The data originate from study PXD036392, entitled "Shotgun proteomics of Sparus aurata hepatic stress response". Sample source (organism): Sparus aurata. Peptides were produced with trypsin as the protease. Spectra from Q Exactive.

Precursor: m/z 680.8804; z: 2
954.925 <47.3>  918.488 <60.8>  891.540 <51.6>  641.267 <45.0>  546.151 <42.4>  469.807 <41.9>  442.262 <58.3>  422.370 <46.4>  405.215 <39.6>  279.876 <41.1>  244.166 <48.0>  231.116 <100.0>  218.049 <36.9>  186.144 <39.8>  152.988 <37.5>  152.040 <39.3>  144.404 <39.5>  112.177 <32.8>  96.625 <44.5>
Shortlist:
#1 VMVLDYVVPTPK (fairly high)
Mods: none
Elemental formula: C64H105N13O17S
Mass error: -0.7 ppm
Protein match: thioredoxin-disulfide reductase (NADPH) (TXNRD3, A0A671UZH0)
Position in protein: 154-165
Taxon: Sparus aurata
Observed mass: 1359.746 Da
Stretches of unproven order: V1-M2, V3-L4, D5-V8, P9-T10, P11-K12
Annotation: y2 at 244.166, y4 at 442.262, y8 at 918.488, b2 at 231.116